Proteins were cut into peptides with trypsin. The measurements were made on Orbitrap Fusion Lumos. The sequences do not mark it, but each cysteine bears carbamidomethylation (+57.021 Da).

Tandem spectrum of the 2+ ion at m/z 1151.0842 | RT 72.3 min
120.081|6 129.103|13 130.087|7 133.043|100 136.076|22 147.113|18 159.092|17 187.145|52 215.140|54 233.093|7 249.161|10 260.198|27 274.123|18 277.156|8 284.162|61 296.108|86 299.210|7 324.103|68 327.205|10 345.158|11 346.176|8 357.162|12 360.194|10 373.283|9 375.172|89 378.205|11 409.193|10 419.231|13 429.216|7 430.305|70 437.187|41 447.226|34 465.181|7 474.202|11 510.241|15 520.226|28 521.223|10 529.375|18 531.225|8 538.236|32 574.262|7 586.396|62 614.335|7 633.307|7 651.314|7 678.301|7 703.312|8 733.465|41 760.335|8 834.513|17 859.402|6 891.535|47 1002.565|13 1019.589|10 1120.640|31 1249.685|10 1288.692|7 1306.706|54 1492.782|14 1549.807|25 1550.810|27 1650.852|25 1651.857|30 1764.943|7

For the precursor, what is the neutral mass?
Subtract 1.00728 from the m/z and multiply the result by 2: 2300.154 Da.

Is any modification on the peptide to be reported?
None to report.

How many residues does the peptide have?
21 residues in total.

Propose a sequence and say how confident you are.
TLCYITGWGETQGTFGVGLLK [very strong, 99%]

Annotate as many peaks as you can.
120.081 immonium F; 129.103 y1-H2O; 130.087 y1-NH3; 133.043 immonium C(cam); 136.076 immonium Y; 147.113 y1; 159.092 immonium W; 187.145 a2; 215.140 b2; 249.161 int(YI-CO); 260.198 y2; 274.123 int(LC); 277.156 int(YI); 296.108 int(CY-CO); 324.103 int(CY); 327.205 int(GVGL); 345.158 int(TGW); 357.162 b3-H2O; 360.194 int(YIT-H2O); 373.283 y3; 375.172 b3; 378.205 int(YIT); 430.305 y4; 437.187 int(LCY); 474.202 int(WGET); 510.241 a4; 520.226 b4-H2O; 529.375 y5; 538.236 b4; 586.396 y6; 633.307 b5-H2O; 651.314 b5; 733.465 y7; 834.513 y8; 891.535 y9; 1002.565 y10-NH3; 1019.589 y10; 1120.640 y11; 1249.685 y12; 1288.692 y13-H2O; 1306.706 y13; 1492.782 y14; 1549.807 y15; 1550.810 y15 13C; 1650.852 y16; 1651.857 y16 13C

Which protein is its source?
Plasminogen (PLG, A0A6J2DWR4), residues 699 to 719.